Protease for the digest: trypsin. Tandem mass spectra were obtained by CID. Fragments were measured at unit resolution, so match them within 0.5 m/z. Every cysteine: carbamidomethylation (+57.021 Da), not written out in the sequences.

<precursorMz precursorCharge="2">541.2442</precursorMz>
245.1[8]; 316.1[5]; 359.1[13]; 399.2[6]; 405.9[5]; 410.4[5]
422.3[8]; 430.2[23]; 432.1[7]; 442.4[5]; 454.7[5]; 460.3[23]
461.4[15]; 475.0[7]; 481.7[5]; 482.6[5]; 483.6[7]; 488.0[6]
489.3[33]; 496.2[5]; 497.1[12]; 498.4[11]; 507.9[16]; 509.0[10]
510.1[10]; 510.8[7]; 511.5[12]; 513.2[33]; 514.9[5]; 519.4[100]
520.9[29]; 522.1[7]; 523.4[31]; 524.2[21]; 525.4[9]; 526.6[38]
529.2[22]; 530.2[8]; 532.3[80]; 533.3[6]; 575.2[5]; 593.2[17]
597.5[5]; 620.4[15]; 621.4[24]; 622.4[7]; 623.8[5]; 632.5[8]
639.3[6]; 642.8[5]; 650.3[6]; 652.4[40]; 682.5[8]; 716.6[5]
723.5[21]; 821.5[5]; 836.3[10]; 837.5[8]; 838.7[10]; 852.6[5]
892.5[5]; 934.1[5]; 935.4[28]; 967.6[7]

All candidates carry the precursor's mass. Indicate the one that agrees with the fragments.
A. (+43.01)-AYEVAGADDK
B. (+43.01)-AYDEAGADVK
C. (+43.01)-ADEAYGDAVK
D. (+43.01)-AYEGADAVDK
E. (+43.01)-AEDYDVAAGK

Choice C, (+43.01)-ADEAYGDAVK. How many b and y ions does each candidate match? 2 for A, 9 for B, 13 for C, 4 for D and 6 for E.

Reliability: probable
Fragment annotation: 489.3 [y5], 245.1 [y5 2+], 652.4 [y6], 723.5 [y7], 967.6 [y9], 359.1 [b3], 430.2 [b4], 593.2 [b5], 650.3 [b6], 836.3 [b8], 935.4 [b9], 575.2 [b5-H2O], 532.3 [precursor-H2O 2+]